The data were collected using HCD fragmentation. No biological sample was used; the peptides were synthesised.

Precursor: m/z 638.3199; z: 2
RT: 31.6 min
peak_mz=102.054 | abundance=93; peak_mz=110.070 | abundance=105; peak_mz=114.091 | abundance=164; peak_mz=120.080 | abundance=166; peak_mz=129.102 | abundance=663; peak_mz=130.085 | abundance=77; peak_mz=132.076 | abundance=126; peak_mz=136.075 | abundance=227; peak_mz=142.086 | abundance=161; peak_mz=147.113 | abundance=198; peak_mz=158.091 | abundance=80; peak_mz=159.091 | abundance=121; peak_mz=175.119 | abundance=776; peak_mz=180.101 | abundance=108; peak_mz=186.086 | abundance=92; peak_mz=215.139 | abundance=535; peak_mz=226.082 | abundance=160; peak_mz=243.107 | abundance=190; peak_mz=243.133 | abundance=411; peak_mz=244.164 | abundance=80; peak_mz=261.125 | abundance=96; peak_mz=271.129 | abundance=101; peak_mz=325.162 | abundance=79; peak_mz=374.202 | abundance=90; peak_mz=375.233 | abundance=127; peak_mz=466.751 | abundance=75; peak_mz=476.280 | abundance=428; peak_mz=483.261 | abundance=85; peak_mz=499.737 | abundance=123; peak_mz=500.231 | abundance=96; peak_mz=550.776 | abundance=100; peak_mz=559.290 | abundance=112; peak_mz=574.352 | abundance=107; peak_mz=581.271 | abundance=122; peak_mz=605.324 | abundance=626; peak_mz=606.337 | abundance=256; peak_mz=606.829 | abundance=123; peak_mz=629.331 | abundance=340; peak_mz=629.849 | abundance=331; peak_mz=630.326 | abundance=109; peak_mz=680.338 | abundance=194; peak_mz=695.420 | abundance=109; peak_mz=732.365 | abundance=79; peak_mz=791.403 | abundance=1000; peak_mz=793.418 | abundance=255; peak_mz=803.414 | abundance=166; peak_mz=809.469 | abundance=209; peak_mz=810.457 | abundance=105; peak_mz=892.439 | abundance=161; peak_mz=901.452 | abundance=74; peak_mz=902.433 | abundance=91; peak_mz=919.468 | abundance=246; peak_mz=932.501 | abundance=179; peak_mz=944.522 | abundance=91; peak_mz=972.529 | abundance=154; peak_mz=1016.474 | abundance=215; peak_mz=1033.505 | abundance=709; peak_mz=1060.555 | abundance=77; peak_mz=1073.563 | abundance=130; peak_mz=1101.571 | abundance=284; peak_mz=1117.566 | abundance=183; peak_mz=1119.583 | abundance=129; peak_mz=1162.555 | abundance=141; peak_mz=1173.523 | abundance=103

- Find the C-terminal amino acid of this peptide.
  It is arginine (R).

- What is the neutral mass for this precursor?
  1274.625 Da, where the mass equals 2 times (m/z − 1.00728).

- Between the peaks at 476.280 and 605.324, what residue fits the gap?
  The separation is 129.044, consistent with glutamate (E) at residue mass 129.043.

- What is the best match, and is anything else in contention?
  LENQWETSIR
P(correct): 0.99
Other candidates: nothing close

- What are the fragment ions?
  791.403 (y6), 175.119 (y1), 1033.505 (y8), 605.324 (y5), 215.139 (a2), 476.280 (y4), 243.133 (b2), 919.468 (y7), 1016.474 (y8-NH3), 243.107 (int(NQ)), 1162.555 (y9), 375.233 (y3), 159.091 (imm. W), 102.054 (imm. E), 902.433 (y7-NH3), 158.091 (y1-NH3), 901.452 (y7-H2O)